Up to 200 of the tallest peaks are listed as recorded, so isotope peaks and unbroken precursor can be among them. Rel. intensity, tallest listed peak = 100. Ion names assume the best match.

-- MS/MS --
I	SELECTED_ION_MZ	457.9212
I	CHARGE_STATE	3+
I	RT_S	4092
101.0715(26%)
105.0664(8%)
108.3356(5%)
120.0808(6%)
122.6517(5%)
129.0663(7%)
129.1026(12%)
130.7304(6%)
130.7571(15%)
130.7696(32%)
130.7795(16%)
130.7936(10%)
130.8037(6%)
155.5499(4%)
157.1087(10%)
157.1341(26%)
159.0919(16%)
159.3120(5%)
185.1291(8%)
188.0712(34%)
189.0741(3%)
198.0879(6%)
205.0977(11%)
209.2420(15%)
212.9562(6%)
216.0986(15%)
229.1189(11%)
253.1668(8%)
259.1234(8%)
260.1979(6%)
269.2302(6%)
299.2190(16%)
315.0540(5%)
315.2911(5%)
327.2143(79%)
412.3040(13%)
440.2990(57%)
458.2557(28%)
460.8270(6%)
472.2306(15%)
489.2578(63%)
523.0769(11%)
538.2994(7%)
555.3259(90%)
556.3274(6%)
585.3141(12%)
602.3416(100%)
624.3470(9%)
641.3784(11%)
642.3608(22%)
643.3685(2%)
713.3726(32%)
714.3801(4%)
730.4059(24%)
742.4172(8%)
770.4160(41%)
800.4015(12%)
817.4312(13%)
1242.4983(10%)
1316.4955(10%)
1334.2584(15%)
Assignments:
205.0977 y(1) +W
489.2578 y(3) +RQ
602.3416 y(4) +I
730.4059 y(5) +Q
817.4312 y(6) +S
327.2143 b(3) +RGI
440.2990 b(4) +I
555.3259 b(5) +D
642.3608 b(6) +S
770.4160 b(7) +Q
472.2306 y(3)-NH3
585.3141 y(4)-NH3
713.3726 y(5)-NH3
800.4015 y(6)-NH3
538.2994 b(5)-NH3
624.3470 b(6)-H2O
299.2190 a(3)
412.3040 a(4)
742.4172 a(7)
198.0879 internal SQ-H2O
216.0986 internal SQ
229.1189 internal ID
101.0715 imm(Q)
159.0919 imm(W)
556.3274 b(5) iso1
643.3685 b(6) iso1
714.3801 y(5)-NH3 iso1
Interpretation: RGIIDSQIRQW (prob. 99%)
Elemental formula: C60H98N20O17
Theoretical neutral mass: 1370.7419 Da
Backbone bonds with an ion: 7 of 10
Protein match: Nesprin-1 (SYNE1, Q8NF91)
Measured neutral mass: 1370.742 Da
Residues whose order the peaks leave open: R1-I3, R9-Q10

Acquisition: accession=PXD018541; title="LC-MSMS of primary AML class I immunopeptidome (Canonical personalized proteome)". The sample material stems from Homo sapiens. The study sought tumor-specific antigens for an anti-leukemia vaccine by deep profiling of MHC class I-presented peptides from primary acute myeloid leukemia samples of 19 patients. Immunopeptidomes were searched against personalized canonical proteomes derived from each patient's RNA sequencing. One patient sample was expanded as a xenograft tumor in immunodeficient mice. Experimental condition: material: leukemic blasts; clinical group: acute myeloid leukemia; extract: MHC class I peptides. Enzyme field: none; sample not digested. Instrument: Q Exactive HF.